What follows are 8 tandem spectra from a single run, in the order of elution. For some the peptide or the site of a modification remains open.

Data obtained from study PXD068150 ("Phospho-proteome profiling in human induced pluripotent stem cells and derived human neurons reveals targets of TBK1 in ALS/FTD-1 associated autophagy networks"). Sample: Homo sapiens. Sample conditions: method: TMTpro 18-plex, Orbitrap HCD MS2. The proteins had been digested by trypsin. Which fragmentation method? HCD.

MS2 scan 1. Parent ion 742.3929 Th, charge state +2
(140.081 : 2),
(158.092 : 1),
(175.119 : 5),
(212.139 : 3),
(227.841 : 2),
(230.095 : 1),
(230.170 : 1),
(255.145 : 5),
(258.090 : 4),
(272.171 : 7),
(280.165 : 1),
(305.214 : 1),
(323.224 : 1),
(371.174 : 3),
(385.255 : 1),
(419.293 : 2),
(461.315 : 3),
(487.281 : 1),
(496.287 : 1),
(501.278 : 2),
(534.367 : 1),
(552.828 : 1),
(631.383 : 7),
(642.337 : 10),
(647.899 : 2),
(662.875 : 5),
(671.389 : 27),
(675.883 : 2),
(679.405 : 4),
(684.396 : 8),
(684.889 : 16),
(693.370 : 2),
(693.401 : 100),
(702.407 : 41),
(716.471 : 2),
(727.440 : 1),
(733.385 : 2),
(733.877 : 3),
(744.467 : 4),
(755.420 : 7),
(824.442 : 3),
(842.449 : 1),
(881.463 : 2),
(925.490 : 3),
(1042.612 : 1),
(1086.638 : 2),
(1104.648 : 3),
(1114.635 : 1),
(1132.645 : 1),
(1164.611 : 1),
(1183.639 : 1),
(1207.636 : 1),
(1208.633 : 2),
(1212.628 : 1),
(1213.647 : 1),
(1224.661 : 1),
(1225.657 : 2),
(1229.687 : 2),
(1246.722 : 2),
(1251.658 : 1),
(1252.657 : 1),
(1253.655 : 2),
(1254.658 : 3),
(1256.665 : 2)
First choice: [+304.2071]-RTS[+79.9663]LPC[+57.0215]IPR
Chance of being right: 90%
Competing matches: [+304.2071]-RT[+79.9663]SLPC[+57.0215]IPR (prob. 5%)
Localization is not certain.
Calculated mass: 1482.7703 Da
Backbone bonds with an ion: 6 of 8
Identified fragments for the leading candidate: y1 (175.119); y2 (272.171); y3 (385.255); y5 (642.337); y6 (755.420); b1 (461.315); b4 (842.449); y1-NH3 (158.092); y2-NH3 (255.145); y8-H3PO4 (925.490); b3-H3PO4 (631.383); b4-H3PO4 (744.467); b6-H3PO4++ (501.278); b7-H3PO4 (1114.635); a2 (534.367); precursor-H3PO4++ (693.401); precursor-H2O++ (733.385); precursor-NH3++ (733.877); PC[+57.0215]-CO internal (230.095); PC[+57.0215] internal (258.090); LPC[+57.0215] internal (371.174); intact tag (305.214)

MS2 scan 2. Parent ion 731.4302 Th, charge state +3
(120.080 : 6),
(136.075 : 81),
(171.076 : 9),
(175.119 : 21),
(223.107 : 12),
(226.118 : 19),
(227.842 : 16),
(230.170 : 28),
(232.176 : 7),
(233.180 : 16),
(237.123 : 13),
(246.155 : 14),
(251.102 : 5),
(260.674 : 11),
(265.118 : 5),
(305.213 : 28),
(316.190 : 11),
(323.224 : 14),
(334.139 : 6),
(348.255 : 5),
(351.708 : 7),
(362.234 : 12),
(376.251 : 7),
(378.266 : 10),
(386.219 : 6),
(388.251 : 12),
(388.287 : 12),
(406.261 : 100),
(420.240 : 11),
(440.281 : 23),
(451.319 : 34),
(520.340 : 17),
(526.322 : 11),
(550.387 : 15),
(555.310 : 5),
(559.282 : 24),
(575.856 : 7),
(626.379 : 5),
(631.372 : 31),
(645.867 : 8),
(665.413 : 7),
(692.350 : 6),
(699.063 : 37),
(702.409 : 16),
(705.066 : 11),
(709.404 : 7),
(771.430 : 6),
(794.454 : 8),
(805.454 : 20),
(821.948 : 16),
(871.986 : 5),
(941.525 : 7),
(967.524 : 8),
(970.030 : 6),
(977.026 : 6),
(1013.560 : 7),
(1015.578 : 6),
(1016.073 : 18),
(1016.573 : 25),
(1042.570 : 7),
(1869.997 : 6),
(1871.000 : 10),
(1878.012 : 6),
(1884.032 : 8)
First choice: [+304.2071]-AGK[+304.2071]GEVTFEDVK[+304.2071]
Chance of being right: 99%
Calculated mass: 2191.2670 Da
Backbone bonds with an ion: 8 of 11
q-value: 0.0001
Identified fragments: y1 (451.319); y2 (550.387); y3 (665.413); y4 (794.454); y5 (941.525); y6 (1042.570); b1 (376.251); b5++ (526.322); b6++ (575.856); b7++ (626.379); b10++ (821.948); y10-NH3++ (871.986); a1 (348.255); imm. F (120.080); intact tag (305.213)

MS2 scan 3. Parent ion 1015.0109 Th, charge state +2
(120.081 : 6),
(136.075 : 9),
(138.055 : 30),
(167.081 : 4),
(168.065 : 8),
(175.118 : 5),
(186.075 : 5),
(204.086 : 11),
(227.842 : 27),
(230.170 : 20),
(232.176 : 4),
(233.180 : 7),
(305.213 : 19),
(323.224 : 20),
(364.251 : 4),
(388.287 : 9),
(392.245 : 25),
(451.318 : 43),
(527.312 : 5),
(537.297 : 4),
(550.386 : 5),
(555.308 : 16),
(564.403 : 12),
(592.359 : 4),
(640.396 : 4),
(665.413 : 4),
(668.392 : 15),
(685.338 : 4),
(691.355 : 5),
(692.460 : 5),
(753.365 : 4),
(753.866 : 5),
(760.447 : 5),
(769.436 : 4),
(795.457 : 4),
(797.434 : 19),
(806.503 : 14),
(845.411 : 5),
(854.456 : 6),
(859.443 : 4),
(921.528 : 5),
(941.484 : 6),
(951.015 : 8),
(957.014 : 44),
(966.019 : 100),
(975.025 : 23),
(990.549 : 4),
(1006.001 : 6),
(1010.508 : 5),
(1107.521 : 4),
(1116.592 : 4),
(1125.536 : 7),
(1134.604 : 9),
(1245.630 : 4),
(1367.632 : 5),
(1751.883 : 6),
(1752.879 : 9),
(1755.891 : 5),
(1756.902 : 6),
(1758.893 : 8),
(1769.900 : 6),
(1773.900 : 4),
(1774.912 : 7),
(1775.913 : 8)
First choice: [+304.2071]-SYLEGSS[+79.9663]DNQLK[+304.2071]
Chance of being right: 98%
Calculated mass: 2028.0062 Da
Backbone bonds with an ion: 11 of 11
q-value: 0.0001
Identified fragments: y1 (451.318); y2 (564.403); y3 (692.460); y4 (806.503); y5 (921.528); b1 (392.245); b2 (555.308); b3 (668.392); b4 (797.434); b5 (854.456); b6 (941.484); y6-H3PO4 (990.549); y8-H3PO4 (1134.604); b2-H2O (537.297); b7-H3PO4 (1010.508); b8-H3PO4 (1125.536); b10-H3PO4 (1367.632); a1 (364.251); a2 (527.312); a3 (640.396); a4 (769.436); precursor-H3PO4++ (966.019); precursor-H2O++ (1006.001); imm. Y (136.075); intact tag (305.213)

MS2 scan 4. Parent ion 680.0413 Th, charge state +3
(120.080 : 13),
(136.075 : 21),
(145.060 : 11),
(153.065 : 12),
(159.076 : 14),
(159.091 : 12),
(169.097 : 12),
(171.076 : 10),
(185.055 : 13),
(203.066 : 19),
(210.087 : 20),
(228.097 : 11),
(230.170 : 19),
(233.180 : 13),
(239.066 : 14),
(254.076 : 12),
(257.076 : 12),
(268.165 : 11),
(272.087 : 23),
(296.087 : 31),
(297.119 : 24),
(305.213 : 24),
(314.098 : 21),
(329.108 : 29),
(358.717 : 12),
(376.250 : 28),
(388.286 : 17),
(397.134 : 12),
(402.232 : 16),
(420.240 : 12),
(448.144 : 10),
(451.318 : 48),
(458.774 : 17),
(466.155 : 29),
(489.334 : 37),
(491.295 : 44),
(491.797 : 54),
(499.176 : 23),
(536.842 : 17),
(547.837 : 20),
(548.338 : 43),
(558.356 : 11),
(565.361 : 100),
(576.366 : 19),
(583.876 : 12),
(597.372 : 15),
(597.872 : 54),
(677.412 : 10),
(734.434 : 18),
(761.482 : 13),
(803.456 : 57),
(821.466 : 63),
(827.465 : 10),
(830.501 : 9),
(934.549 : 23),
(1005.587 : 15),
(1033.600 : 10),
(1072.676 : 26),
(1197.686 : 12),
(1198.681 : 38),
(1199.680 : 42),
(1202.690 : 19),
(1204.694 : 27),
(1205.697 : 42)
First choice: [+304.2071]-AISTGSLASST[+79.9663]LNK[+304.2071]
Chance of being right: 65%
Competing matches: [+304.2071]-AISTGSLASS[+79.9663]TLNK[+304.2071] (prob. 20%); [+304.2071]-AISTGSLAS[+79.9663]STLNK[+304.2071] (prob. 10%)
Localization is not certain.
Identified fragments for the leading candidate: y1 (451.318); y2 (565.361); b1 (376.250); b2 (489.334); b3 (576.366); b4 (677.412); b5 (734.434); b6 (821.466); b7 (934.549); b8 (1005.587); y2-NH3 (548.338); y4-H3PO4 (761.482); b3-H2O (558.356); b6-H2O (803.456); intact tag (305.213)

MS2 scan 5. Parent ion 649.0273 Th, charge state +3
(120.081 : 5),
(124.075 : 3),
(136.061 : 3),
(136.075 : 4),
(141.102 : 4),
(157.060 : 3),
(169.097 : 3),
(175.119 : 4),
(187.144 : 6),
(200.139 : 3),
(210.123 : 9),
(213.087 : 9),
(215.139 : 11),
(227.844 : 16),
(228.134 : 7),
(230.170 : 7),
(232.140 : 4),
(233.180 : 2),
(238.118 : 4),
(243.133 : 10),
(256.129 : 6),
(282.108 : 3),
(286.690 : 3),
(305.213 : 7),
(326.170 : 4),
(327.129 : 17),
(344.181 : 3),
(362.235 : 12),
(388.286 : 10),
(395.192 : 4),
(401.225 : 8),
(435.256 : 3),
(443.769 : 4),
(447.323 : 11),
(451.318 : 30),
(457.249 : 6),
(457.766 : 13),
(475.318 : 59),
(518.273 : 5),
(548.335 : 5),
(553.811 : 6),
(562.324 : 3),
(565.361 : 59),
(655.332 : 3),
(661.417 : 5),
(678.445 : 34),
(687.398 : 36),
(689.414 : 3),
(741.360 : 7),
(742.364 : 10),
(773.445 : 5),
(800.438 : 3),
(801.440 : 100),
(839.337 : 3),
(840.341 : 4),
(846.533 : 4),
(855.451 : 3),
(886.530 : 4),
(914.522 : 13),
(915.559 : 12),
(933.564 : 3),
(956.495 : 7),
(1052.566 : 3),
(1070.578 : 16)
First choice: [+304.2071]-GLPDNISS[+79.9663]VLNK[+304.2071]
Chance of being right: 65%
Competing matches: [+304.2071]-GLPDNIS[+79.9663]SVLNK[+304.2071] (prob. 35%)
Localization is not certain.
Identified fragments for the leading candidate: y1 (451.318); y2 (565.361); y3 (678.445); b1 (362.235); b2 (475.318); b4 (687.398); b5 (801.440); b6 (914.522); y2-NH3 (548.335); y3-NH3 (661.417); y5-H3PO4 (846.533); y6-H3PO4 (933.564); b8-H3PO4 (1070.578); a2 (447.323); a5 (773.445); a6 (886.530); NI-CO internal (200.139); PD internal (213.087); NI internal (228.134); LPD internal (326.170); PDN internal (327.129); intact tag (305.213)

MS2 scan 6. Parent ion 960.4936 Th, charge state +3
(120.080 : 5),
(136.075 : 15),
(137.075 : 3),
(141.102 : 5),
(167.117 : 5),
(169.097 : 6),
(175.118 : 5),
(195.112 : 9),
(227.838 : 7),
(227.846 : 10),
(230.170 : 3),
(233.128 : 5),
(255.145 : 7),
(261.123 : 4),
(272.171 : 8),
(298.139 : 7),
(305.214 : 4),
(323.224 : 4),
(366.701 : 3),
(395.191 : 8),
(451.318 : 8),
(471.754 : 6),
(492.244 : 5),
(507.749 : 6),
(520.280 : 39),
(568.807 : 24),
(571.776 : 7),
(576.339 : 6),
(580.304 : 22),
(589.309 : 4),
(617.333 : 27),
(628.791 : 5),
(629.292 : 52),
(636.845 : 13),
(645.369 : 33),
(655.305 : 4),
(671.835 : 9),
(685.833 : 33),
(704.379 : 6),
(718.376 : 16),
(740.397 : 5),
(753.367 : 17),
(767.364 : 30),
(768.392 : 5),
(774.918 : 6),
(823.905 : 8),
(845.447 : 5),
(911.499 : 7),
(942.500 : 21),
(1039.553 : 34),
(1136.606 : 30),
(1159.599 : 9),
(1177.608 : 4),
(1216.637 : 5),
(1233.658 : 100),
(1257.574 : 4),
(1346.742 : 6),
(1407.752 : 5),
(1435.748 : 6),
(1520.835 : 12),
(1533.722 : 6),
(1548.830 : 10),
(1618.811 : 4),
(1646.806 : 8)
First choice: [+304.2071]-RDSS[+79.9663]ALQDLYIPPPPAEPYIPR
Chance of being right: 70%
Competing matches: [+304.2071]-RDS[+79.9663]SALQDLYIPPPPAEPYIPR (prob. 30%)
Localization is not certain.
Identified fragments for the leading candidate: y1 (175.118); y2 (272.171); y5 (645.369); y7 (845.447); y8 (942.500); y8++ (471.754); y9 (1039.553); y9++ (520.280); y10 (1136.606); y10++ (568.807); y11 (1233.658); y11++ (617.333); y12 (1346.742); b2 (576.339); b6++ (507.749); b7++ (571.776); b8 (1257.574); b8++ (629.292); b9++ (685.833); b10 (1533.722); b10++ (767.364); b11 (1646.806); b11++ (823.905); y2-NH3 (255.145); y11-NH3 (1216.637); b4-H3PO4++ (366.701); b8-H3PO4 (1159.599); b8-H3PO4++ (580.304); b9-H3PO4++ (636.845); b10-H3PO4 (1435.748); b10-H3PO4++ (718.376); b11-H3PO4 (1548.830); b11-H3PO4++ (774.918); a11 (1618.811); PA-CO internal (141.102); PP-CO internal (167.117); PA internal (169.097); PP internal (195.112); PY-CO internal (233.128); PY internal (261.123); PAE internal (298.139); PPAE internal (395.191); PPPAE internal (492.244); PPAEPY internal (655.305); imm. Y (136.075); intact tag (305.214)

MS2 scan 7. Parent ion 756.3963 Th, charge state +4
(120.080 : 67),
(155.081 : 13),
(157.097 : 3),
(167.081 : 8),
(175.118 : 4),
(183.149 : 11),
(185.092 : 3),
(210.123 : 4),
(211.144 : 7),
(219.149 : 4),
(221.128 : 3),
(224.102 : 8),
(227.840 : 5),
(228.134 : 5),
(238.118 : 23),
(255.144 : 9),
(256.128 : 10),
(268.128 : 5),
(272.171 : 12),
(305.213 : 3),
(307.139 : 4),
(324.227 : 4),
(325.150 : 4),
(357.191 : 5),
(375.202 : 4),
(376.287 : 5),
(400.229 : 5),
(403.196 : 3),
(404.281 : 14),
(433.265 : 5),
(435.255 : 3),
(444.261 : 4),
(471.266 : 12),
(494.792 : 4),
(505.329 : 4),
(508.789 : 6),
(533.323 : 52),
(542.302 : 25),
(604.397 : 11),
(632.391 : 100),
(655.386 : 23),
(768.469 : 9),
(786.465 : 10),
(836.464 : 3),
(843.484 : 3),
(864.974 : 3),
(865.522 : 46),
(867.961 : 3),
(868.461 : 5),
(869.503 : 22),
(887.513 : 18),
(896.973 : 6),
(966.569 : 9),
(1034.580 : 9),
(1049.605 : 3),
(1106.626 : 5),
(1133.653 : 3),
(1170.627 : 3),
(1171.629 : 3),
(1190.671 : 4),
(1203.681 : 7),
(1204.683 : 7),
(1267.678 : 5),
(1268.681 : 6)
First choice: [+304.2071]-VEVPGTFVGPSTLS[+79.9663]PGM[+15.9949]TPLLAAQPR
Chance of being right: 80%
Competing matches: [+304.2071]-VEVPGTFVGPS[+79.9663]TLSPGM[+15.9949]TPLLAAQPR (prob. 15%); [+304.2071]-VEVPGTFVGPST[+79.9663]LSPGM[+15.9949]TPLLAAQPR (prob. 5%)
Localization is not certain.
Identified fragments for the leading candidate: y1 (175.118); y2 (272.171); y3 (400.229); y4 (471.266); y5 (542.302); y6 (655.386); y7 (768.469); y8 (865.522); y8++ (433.265); y9 (966.569); y11 (1170.627); y12 (1267.678); b1 (404.281); b2 (533.323); b3 (632.391); b5 (786.465); b6 (887.513); b7 (1034.580); b8 (1133.653); b9 (1190.671); y2-NH3 (255.144); y10-CH4SO (1049.605); y11-CH4SO (1106.626); y12-CH4SO (1203.681); y17-H3PO4++ (867.961); b6-H2O (869.503); a1 (376.287); a2 (505.329); a3 (604.397); PG internal (155.081); VG internal (157.097); PS-H2O internal (167.081); PL-CO internal (183.149); PS internal (185.092); PL internal (211.144); PGT-H2O internal (238.118); PGT internal (256.128); PLL internal (324.227); PGTF internal (403.196); imm. F (120.080); intact tag (305.213); y17-H3PO4++ 13C (868.461); y11 13C (1171.629); y12-CH4SO 13C (1204.683); y12 13C (1268.681)

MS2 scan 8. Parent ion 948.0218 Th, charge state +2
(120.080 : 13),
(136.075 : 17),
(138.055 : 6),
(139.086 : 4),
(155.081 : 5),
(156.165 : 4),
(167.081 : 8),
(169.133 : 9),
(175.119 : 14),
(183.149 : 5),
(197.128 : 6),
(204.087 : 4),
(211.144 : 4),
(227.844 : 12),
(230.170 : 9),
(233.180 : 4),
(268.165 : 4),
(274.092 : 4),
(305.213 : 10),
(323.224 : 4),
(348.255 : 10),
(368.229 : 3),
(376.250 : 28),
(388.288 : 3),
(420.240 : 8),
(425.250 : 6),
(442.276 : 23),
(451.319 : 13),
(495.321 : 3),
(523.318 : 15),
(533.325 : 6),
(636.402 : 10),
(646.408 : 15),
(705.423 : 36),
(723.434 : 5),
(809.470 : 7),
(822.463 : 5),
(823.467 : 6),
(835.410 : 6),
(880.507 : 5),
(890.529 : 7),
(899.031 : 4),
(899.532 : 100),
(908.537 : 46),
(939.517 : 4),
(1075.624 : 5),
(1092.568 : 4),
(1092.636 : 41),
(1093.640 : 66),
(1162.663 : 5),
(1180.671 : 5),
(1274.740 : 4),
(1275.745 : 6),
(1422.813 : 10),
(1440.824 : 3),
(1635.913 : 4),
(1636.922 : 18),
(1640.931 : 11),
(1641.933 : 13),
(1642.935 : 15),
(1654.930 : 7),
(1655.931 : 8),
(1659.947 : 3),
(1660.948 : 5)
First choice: [+304.2071]-AFLS[+79.9663]PPTLLEGPLR
Chance of being right: 99%
Calculated mass: 1894.0290 Da
Backbone bonds with an ion: 6 of 13
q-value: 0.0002
Identified fragments: y1 (175.119); y4 (442.276); y10 (1092.636); b1 (376.250); b2 (523.318); b3 (636.402); y3-NH3 (368.229); y4-NH3 (425.250); y12-H3PO4 (1274.740); b4-H3PO4 (705.423); b6-H3PO4 (899.532); a1 (348.255); a2 (495.321); precursor-H3PO4++ (899.031); GP internal (155.081); PL-CO internal (183.149); PL internal (211.144); GPL internal (268.165); imm. F (120.080); intact tag (305.213)